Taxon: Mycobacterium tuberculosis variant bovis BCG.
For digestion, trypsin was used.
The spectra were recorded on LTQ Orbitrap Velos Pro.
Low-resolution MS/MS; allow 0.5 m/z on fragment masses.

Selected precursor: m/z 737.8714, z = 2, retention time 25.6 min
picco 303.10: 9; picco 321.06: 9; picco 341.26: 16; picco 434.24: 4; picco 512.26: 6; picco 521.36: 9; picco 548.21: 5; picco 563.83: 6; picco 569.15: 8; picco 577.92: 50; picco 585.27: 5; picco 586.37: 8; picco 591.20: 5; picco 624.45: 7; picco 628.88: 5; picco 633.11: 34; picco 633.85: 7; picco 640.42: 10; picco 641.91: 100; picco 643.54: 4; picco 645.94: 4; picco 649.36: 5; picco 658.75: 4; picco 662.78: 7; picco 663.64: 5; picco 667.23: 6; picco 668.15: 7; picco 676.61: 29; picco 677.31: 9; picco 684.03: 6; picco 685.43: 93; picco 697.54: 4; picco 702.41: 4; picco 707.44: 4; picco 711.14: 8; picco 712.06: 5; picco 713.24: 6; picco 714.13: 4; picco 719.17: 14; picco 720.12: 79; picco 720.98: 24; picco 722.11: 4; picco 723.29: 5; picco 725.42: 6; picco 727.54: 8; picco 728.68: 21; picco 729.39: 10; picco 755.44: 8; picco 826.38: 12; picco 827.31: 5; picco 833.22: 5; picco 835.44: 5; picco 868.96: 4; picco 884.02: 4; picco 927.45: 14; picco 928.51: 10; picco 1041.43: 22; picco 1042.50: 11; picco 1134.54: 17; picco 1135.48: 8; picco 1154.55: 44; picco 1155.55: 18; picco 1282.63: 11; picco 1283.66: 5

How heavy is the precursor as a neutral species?
1473.728 Da, from (m/z − 1.00728) × 2.

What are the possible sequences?
ALRPAMDATNLQSS (99%)

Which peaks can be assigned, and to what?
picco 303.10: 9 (y3-H2O); picco 321.06: 9 (y3); picco 341.26: 16 (b3); picco 434.24: 4 (y4); picco 512.26: 6 (n/a); picco 521.36: 9 (b10^2); picco 548.21: 5 (y5); picco 563.83: 6 (n/a); picco 569.15: 8 (n/a); picco 577.92: 50 (b11^2); picco 585.27: 5 (n/a); picco 586.37: 8 (n/a); picco 591.20: 5 (n/a); picco 624.45: 7 (n/a); picco 628.88: 5 (n/a); picco 633.11: 34 (n/a); picco 633.85: 7 (n/a); picco 640.42: 10 (b6); picco 641.91: 100 (b12^2); picco 643.54: 4 (n/a); picco 645.94: 4 (y12^2); picco 649.36: 5 (y6); picco 658.75: 4 (n/a); picco 662.78: 7 (n/a); picco 663.64: 5 (n/a); picco 667.23: 6 (n/a); picco 668.15: 7 (n/a); picco 676.61: 29 (n/a); picco 677.31: 9 (n/a); picco 684.03: 6 (n/a); picco 685.43: 93 (b13^2); picco 697.54: 4 (n/a); picco 702.41: 4 (n/a); picco 707.44: 4 (n/a); picco 711.14: 8 (n/a); picco 712.06: 5 (n/a); picco 713.24: 6 (n/a); picco 714.13: 4 (n/a); picco 719.17: 14 (n/a); picco 720.12: 79 (y7); picco 720.98: 24 (y7 M+1); picco 722.11: 4 (n/a); picco 723.29: 5 (n/a); picco 725.42: 6 (n/a); picco 727.54: 8 (n/a); picco 728.68: 21 (parent-H2O^2); picco 729.39: 10 (n/a); picco 755.44: 8 (b7); picco 826.38: 12 (b8); picco 827.31: 5 (b8 M+1); picco 833.22: 5 (n/a); picco 835.44: 5 (y8); picco 868.96: 4 (n/a); picco 884.02: 4 (n/a); picco 927.45: 14 (b9); picco 928.51: 10 (b9 M+1); picco 1041.43: 22 (b10); picco 1042.50: 11 (b10 M+1); picco 1134.54: 17 (y11); picco 1135.48: 8 (y11 M+1); picco 1154.55: 44 (b11); picco 1155.55: 18 (b11 M+1); picco 1282.63: 11 (b12); picco 1283.66: 5 (b12 M+1)

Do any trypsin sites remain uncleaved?
No missed cleavages.

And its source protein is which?
Lipoprotein LppY (lppY, A0A2I7WB86), residues 316 to 329; the same sequence is also encoded elsewhere (other genes: 5).

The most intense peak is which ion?
m/z 641.91 represents b12^2, namely the first 12 residues (ALRPAMDATNLQ), charge 2+.